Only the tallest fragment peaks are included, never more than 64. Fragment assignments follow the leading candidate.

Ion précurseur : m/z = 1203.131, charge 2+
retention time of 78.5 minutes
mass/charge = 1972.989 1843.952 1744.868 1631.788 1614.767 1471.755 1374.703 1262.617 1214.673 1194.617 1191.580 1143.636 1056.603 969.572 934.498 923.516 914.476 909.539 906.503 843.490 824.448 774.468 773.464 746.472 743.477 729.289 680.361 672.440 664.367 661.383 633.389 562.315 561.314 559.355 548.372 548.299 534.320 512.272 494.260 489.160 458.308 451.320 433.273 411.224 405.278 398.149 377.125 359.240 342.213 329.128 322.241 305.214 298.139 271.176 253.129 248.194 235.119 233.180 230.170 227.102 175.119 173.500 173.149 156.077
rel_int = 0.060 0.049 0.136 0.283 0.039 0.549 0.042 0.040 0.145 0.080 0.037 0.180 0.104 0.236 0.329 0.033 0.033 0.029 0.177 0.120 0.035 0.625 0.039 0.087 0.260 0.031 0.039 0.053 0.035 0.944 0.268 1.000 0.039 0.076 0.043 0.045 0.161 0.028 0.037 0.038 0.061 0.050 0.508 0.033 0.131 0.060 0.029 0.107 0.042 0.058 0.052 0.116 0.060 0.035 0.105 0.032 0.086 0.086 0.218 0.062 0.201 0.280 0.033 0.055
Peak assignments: 175.119 is y1 | 227.102 is int PE | 271.176 is y2-NH3 | 298.139 is int PEA | 305.214 is cleaved tag | 329.128 is int PC[+57.0215]A | 342.213 is y3-NH3 | 359.240 is y3 | 405.278 is a1 | 411.224 is int PEAL | 433.273 is b1 | 458.308 is y4 | 489.160 is int C[+57.0215]PC[+57.0215]A | 512.272 is int PEALT | 534.320 is a2 | 559.355 is y5 | 562.315 is b2 | 633.389 is a3 | 661.383 is b3 | 672.440 is y6 | 743.477 is y7 | 746.472 is a4 | 774.468 is b4 | 906.503 is a5 | 934.498 is b5 | 969.572 is y9 | 1056.603 is y10 | 1143.636 is y11 | 1191.580 is b7 | 1194.617 is prec-NH3 2+ | 1214.673 is y12 | 1262.617 is b8 | 1374.703 is y13 | 1471.755 is y14 | 1614.767 is y15-NH3 | 1631.788 is y15 | 1744.868 is y16 | 1843.952 is y17 | 1972.989 is y18
Putative peptide: [+304.2071]-QEVIC[+57.0215]PC[+57.0215]ASSPEALTVAIR, firm
Modifications: a TMTpro tag on the N-terminus, carbamidomethylation on C5 and carbamidomethylation on C7
Chemical formula: C96[13C]7H174N26[15N]2O33S2
Calculated mass: 2404.2415 Da
Matched intensity: 82%
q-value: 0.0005
Taxon: Rattus norvegicus
Measured neutral mass: 2404.247 Da
Order not fixed by the main ion series: P11-E12, A17-I18

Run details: Sample origin: Rattus norvegicus. The sample: material: whole brain. The sample was digested using trypsin. Data were collected with HCD fragmentation on Orbitrap Fusion.